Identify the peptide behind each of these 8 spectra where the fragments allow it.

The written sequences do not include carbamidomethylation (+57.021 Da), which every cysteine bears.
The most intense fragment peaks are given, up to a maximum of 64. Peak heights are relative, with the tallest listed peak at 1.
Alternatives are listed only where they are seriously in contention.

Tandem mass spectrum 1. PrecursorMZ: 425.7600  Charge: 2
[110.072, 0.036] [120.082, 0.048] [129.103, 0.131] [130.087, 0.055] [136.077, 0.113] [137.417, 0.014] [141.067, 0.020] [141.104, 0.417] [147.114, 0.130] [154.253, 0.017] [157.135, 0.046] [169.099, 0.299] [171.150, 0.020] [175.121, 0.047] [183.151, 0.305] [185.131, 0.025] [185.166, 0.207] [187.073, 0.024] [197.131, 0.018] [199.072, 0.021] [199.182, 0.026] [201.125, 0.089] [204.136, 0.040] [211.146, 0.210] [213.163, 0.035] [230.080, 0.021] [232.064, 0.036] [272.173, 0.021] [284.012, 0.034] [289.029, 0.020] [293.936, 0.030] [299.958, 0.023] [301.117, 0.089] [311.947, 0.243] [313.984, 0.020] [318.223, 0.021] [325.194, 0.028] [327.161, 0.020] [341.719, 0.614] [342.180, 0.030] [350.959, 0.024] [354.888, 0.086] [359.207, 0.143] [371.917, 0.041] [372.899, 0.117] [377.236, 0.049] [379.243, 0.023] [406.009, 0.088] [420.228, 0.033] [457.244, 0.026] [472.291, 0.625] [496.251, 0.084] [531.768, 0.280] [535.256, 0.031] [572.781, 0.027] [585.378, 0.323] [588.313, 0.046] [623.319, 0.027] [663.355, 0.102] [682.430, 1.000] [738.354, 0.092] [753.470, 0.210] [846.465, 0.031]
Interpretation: PAPLLSPR
Confidence: 90%
Not ruled out: none found
Monoisotopic mass: 849.5072 Da | Share of listed intensity explained: 61% | Measured neutral mass: 849.505 Da
Matched peaks:
y1+ 175.121
y2+ 272.173
y3+ 359.207
y4+ 472.291
y5+ 585.378
y6+ 682.430
y6++ 341.719
y7+ 753.470
y7++ 377.236
b2+ 169.099
y3-NH3+ 342.180
a2+ 141.104
internal PL-CO 183.151
internal LS 201.125
internal PL 211.146

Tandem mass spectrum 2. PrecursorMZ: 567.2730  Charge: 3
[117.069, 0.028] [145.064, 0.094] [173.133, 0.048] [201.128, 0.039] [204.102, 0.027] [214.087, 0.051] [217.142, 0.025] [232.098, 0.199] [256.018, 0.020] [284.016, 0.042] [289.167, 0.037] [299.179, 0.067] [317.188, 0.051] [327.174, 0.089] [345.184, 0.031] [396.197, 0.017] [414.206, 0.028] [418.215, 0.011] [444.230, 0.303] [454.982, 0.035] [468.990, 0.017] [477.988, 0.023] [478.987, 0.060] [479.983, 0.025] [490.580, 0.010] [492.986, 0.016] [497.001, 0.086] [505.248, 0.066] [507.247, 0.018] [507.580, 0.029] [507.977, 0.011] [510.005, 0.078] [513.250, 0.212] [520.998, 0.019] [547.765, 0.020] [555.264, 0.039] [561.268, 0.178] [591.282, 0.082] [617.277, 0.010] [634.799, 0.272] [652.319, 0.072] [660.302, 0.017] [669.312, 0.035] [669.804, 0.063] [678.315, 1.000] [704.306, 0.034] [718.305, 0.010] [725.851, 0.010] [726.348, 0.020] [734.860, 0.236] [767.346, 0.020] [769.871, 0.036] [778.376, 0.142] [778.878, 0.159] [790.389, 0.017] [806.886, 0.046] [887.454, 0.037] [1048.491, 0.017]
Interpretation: SGSLSSSRESAFTSPIS
Confidence: 90%
Not ruled out: none found
Monoisotopic mass: 1698.8061 Da | Share of listed intensity explained: 51% | Measured neutral mass: 1698.797 Da
Matched peaks:
y10++ 547.765
y11++ 591.282
y12++ 634.799
y13++ 678.315
y14++ 734.860
y15++ 778.376
y16++ 806.886
y13-H2O++ 669.312
y13-NH3++ 669.804
y14-H2O++ 725.851
y14-NH3++ 726.348
y15-NH3++ 769.871
parent-H2O+++ 561.268
y15++ M+1 778.878

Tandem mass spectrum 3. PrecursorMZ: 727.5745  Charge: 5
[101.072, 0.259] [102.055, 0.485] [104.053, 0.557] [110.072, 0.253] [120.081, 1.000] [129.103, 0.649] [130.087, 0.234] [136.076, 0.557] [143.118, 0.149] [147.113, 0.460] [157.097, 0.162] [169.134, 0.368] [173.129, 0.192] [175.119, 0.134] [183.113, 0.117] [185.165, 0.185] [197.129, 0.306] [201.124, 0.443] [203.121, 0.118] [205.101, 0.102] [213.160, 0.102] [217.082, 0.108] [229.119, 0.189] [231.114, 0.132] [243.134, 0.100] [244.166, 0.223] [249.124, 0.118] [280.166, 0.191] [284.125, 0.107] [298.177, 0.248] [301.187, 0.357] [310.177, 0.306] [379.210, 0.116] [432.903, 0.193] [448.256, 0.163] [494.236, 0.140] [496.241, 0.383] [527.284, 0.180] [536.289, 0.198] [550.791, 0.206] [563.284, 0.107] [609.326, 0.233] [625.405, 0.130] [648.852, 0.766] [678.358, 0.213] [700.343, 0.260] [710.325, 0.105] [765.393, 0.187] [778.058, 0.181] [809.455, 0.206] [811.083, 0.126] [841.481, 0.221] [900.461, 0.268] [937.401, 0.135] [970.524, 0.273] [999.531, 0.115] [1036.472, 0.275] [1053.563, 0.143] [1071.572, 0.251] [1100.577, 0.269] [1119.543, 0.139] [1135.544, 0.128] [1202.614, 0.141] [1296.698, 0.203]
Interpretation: ILRLESEETMVLEAHDAQGDVPVTVTVHDFPGK with an M+1 precursor
Confidence: 90%
Not ruled out: none found
Monoisotopic mass: 3631.8192 Da | Share of listed intensity explained: 72% | Measured neutral mass: 3632.836 Da (M+1 peak)
Matched peaks:
y1+ 147.113
y3+ 301.187
y4+ 448.256
y5+ 563.284
y6+ 700.343
y8+ 900.461
y9+ 999.531
y10+ 1100.577
y10++ 550.791
y12+ 1296.698
y12++ 648.852
y12+++ 432.903
y22+++ 778.058
y23+++ 811.083
b5+ 625.405
b7+ 841.481
b8+ 970.524
b9+ 1071.572
b9++ 536.289
b10+ 1202.614
b20++ 1119.543
y1-H2O+ 129.103
y1-NH3+ 130.087
b9-H2O+ 1053.563
b9-H2O++ 527.284
internal VP-CO 169.134
internal VT-CO 173.129
internal VT-H2O 183.113
internal VL-CO 185.165
internal VP 197.129
internal VT 201.124
internal VL 213.160
internal ES 217.082
internal LE 243.134
internal PVT-H2O 280.166
internal PVT 298.177
immonium Q 101.072
immonium E 102.055
immonium M 104.053
immonium H 110.072
immonium F 120.081

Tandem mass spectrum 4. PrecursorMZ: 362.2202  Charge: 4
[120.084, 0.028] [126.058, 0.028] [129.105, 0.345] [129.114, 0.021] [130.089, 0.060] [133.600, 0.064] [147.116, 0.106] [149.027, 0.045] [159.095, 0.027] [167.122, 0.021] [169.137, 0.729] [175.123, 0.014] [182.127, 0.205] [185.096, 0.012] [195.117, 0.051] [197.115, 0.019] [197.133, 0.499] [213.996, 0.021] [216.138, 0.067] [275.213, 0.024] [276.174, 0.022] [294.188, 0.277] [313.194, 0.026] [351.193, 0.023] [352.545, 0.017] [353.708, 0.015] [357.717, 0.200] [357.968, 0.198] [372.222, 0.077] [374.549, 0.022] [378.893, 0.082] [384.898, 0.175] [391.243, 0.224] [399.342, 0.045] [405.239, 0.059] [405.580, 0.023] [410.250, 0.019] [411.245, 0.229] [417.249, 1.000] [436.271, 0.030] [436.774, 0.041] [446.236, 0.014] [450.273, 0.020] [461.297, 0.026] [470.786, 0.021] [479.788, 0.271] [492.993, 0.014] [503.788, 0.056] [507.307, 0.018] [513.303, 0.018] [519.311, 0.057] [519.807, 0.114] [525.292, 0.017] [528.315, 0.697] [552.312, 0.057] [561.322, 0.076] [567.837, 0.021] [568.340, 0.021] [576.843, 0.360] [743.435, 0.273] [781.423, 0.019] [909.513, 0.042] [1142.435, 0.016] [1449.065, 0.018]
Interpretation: [Acetyl]-PGPPPSRRRQKK
Confidence: 60%
Not ruled out: none found
Measured neutral mass: 1444.852 Da
Matched peaks:
y2+ 275.213
y10++++ 313.194
y11+++ 436.271
y9-NH3++ 568.340
parent-H2O++++ 357.717
immonium R 129.114
parent-H2O++++ M+1 357.968

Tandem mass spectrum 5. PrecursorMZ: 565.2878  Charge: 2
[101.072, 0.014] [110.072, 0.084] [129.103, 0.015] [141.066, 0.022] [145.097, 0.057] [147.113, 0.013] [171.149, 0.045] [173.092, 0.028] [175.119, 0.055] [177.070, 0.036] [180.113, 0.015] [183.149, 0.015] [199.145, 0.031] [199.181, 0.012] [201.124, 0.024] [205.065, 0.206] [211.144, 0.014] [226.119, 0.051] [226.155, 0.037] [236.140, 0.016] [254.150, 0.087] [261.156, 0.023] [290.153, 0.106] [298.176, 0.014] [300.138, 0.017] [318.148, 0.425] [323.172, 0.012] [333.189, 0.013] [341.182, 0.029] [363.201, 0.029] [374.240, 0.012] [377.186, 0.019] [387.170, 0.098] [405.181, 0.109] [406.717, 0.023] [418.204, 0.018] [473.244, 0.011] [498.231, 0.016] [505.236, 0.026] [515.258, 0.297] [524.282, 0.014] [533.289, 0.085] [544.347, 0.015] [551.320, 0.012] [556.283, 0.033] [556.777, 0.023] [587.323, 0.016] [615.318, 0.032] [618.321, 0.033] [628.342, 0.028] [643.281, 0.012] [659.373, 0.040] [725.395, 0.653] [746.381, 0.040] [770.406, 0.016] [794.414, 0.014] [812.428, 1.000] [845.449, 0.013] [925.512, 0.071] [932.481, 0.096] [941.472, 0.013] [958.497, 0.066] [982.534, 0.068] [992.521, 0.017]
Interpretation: M[Oxidation]GISPLPGGER
Confidence: 99%
Not ruled out: none found
Monoisotopic mass: 1128.5597 Da | Share of listed intensity explained: 81% | Measured neutral mass: 1128.561 Da
Matched peaks:
y1+ 175.119
y4+ 418.204
y5+ 515.258
y6+ 628.342
y7+ 725.395
y7++ 363.201
y8+ 812.428
y8++ 406.717
y9+ 925.512
y10+ 982.534
b2+ 205.065
b3+ 318.148
b4+ 405.181
b6+ 615.318
y5-NH3+ 498.231
y8-H2O+ 794.414
b2-CH4SO+ 141.066
b3-CH4SO+ 254.150
b3-H2O+ 300.138
b4-CH4SO+ 341.182
b4-H2O+ 387.170
b6-CH4SO+ 551.320
a2+ 177.070
a3+ 290.153
a4+ 377.186
a6+ 587.323
parent-CH4SO++ 533.289
parent-H2O++ 556.283
parent-NH3++ 556.777
internal PL-CO 183.149
internal IS 201.124
internal PL 211.144
internal ISP 298.176
Likely co-fragmented peptide: VVSVQLGDGTR [z=2] - b2+ 199.145, y3+ 333.189, y5+ 505.236, y6+ 618.321, y7+ 746.381, y8+ 845.449, y9+ 932.481

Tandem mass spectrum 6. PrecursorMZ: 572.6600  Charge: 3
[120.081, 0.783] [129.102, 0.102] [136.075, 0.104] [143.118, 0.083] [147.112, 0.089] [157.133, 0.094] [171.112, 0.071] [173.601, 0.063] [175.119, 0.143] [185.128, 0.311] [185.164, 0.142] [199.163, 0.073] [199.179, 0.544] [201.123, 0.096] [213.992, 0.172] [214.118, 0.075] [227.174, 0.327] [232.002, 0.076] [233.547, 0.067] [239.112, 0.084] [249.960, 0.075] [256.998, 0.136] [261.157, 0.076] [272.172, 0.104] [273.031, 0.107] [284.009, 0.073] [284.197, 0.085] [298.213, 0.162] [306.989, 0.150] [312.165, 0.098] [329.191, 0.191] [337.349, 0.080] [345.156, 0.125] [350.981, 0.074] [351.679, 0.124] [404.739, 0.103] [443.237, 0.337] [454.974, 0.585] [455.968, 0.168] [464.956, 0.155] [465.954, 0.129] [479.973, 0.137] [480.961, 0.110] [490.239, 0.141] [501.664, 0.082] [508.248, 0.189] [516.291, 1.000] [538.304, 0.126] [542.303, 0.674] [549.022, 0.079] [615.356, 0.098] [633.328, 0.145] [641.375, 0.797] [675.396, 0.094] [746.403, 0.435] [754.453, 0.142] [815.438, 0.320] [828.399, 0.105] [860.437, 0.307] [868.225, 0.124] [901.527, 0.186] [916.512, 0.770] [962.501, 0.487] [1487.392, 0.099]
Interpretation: THPATPPIFLVVNPGR
Confidence: 90%
Not ruled out: none found
Monoisotopic mass: 1714.9519 Da | Share of listed intensity explained: 36% | Measured neutral mass: 1714.958 Da
Matched peaks:
y1+ 175.119
y3+ 329.191
y4+ 443.237
y5+ 542.303
y6+ 641.375
y7+ 754.453
y8+ 901.527
b2+ 239.112
b5+ 508.248
b7++ 351.679
b8+ 815.438
b9+ 962.501
b10++ 538.304
y3-NH3+ 312.165
b5-H2O+ 490.239
immonium F 120.081

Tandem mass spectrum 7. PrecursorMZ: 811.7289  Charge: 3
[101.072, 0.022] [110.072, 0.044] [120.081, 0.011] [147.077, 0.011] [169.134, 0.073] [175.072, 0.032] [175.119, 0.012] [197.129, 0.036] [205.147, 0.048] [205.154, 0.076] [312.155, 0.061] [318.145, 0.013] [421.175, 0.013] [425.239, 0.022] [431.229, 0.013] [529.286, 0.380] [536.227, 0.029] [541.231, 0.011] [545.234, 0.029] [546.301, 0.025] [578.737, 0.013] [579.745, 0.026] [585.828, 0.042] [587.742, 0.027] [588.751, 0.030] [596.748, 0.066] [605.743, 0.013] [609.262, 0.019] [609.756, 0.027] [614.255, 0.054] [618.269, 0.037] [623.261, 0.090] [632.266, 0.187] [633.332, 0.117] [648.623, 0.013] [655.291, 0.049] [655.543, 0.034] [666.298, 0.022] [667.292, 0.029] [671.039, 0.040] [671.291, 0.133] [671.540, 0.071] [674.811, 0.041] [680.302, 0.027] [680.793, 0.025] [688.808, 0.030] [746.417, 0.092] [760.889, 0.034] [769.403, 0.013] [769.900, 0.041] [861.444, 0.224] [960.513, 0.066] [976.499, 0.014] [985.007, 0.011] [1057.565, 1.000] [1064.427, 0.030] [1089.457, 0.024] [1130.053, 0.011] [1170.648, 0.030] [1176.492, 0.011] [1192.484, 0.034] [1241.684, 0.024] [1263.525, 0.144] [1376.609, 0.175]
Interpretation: SSSGTSYHEQQALPVDLSNSGIR
Confidence: 99%
Not ruled out: none found
Monoisotopic mass: 2432.1568 Da | Share of listed intensity explained: 74% | Measured neutral mass: 2432.165 Da
Matched peaks:
y1+ 175.119
y5+ 546.301
y6+ 633.332
y7+ 746.417
y8+ 861.444
y8++ 431.229
y9+ 960.513
y10+ 1057.565
y10++ 529.286
y11+ 1170.648
y11++ 585.828
y12+ 1241.684
y21++ 1130.053
b2+ 175.072
b10+ 1064.427
b11+ 1192.484
b11++ 596.748
b12+ 1263.525
b12++ 632.266
b13+ 1376.609
b13++ 688.808
b11-H2O++ 587.742
b12-H2O++ 623.261
a2+ 147.077
internal PV-CO 169.134
internal PV 197.129
internal PVD 312.155
internal LPVD 425.239
immonium Q 101.072
immonium H 110.072

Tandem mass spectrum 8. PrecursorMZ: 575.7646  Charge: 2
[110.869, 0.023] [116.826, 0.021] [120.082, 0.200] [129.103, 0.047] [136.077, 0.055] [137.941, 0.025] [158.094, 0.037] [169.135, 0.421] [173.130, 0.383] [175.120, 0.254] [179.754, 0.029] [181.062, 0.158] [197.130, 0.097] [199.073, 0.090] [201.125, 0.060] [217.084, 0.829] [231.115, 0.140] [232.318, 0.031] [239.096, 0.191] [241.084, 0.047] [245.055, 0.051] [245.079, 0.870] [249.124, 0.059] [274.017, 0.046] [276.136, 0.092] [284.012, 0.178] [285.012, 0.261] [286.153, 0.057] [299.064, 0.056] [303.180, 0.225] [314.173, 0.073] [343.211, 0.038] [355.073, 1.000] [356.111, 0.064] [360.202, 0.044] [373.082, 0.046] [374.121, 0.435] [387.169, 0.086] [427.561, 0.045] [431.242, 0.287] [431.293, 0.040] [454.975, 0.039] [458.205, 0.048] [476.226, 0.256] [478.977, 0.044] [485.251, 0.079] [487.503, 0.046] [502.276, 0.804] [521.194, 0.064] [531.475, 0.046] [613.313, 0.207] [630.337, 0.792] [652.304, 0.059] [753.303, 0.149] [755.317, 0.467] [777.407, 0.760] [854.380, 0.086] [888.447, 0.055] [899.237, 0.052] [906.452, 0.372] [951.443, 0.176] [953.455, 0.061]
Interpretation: DEEFQAQQR
Confidence: 99%
Not ruled out: none found
Monoisotopic mass: 1149.5051 Da | Share of listed intensity explained: 55% | Measured neutral mass: 1149.515 Da
Matched peaks:
y1+ 175.120
y2+ 303.180
y3+ 431.242
y4+ 502.276
y5+ 630.337
y6+ 777.407
y7+ 906.452
b2+ 245.079
b3+ 374.121
b4+ 521.194
y1-NH3+ 158.094
y2-NH3+ 286.153
y4-NH3+ 485.251
y5-NH3+ 613.313
y7-H2O+ 888.447
b3-H2O+ 356.111
a2+ 217.084
internal FQ 276.136
immonium F 120.082

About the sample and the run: The sample is from Homo sapiens. Fragmentation technique: HCD.